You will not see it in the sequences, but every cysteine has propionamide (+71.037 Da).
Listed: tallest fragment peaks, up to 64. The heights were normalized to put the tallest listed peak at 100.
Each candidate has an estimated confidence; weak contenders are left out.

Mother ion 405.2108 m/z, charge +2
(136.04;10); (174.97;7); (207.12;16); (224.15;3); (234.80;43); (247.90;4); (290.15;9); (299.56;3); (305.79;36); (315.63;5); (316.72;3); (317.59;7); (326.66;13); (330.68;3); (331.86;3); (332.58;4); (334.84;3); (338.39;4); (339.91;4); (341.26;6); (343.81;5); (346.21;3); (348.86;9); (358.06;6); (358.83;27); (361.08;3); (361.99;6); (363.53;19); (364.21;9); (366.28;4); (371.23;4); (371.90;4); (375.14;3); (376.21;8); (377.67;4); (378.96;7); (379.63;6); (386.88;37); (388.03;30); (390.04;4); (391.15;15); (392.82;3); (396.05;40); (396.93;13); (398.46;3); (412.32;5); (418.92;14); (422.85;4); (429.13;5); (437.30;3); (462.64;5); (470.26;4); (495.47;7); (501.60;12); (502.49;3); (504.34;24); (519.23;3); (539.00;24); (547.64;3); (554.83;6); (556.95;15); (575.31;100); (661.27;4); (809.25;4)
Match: AYALTDR
Probability correct: 0.95
PTMs: none | Formula: C35H56N10O12 | Calculated monoisotopic mass: 808.4079 Da | Error: -1.1 ppm | Share of listed intensity explained: 45% | Bond coverage: 5 of 6 | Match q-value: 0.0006 | Order not shown by the fragments: A1-Y2
Peak annotations: 174.97 y1 +R | 290.15 y2 +D | 391.15 y3 +T | 504.34 y4 +L | 575.31 y5 +A | 234.80 b2 +AY | 305.79 b3 +A | 418.92 b4 +L | 207.12 a2 | 396.05 prec-H2O++ | 136.04 imm. Y

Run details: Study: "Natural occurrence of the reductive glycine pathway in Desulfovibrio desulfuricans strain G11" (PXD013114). The biological material was derived from Desulfovibrio falkowii. Sample conditions: strain: G11 (DSM 7057); material: cells; medium: heterotrophic (acetate/H2/CO2/sulphate); time: late exponential phase. The peptides come from proteins digested with trypsin. Fragment spectra were generated by CID and measured on LTQ Orbitrap. Fragment m/z values are accurate only to about 0.5.